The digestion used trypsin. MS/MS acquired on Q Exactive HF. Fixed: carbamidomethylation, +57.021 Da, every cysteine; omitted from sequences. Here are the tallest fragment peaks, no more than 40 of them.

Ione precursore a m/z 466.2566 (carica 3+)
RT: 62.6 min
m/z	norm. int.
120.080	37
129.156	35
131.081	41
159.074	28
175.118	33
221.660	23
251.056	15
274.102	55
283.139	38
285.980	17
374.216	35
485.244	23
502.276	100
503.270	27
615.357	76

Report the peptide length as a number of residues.
13 amino acid residues.

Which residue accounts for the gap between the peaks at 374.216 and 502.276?
It works out to 128.060, which fits glutamine (Q) (residue mass 128.059).

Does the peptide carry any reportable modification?
No, none to report.

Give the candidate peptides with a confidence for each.
SADLPANLIQAQR
Confidence: very high, 99%

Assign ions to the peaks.
175.118 is y1, 374.216 is y3, 502.276 is y4, 615.357 is y5, 159.074 is b2, 274.102 is b3, 485.244 is y4-NH3, 131.081 is a2, 283.139 is internal-PAN

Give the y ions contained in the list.
y1, y3, y4 and y5.

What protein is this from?
6-phosphogluconate dehydrogenase, decarboxylating (gnd, A0A0H2ZLA5, Streptococcus pneumoniae), residues 437 to 449.